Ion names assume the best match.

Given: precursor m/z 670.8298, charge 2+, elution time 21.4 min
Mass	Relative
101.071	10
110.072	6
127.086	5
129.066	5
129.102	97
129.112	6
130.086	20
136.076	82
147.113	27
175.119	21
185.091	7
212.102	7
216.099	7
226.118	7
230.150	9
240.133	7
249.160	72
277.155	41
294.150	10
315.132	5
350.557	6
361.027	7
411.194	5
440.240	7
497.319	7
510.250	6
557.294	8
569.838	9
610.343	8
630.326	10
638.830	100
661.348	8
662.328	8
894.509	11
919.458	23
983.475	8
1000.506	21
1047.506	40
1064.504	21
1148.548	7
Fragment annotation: 147.113 y1 | 294.150 y2 | 1064.504 y8 | 277.155 b2 | 919.458 b7 | 1047.506 b8 | 129.102 y1-H2O | 130.086 y1-NH3 | 230.150 y2-CH4SO | 1000.506 y8-CH4SO | 249.160 a2 | 638.830 p-CH4SO^2+ | 101.071 imm Q | 129.112 imm R | 136.076 imm Y
Rank 1: YLVEREEQM[+15.9949]K (0.90)
PTMs: oxidation on M9
Calculated mass: 1339.6442 Da
Cleavages seen: 4 of 9
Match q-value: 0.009
Order taken from the database: Y1-L2, V3-E7

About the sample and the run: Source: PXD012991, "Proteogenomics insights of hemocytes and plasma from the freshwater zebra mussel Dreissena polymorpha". Source species: Dreissena polymorpha. Protein cleavage by trypsin. Instrument | Q Exactive.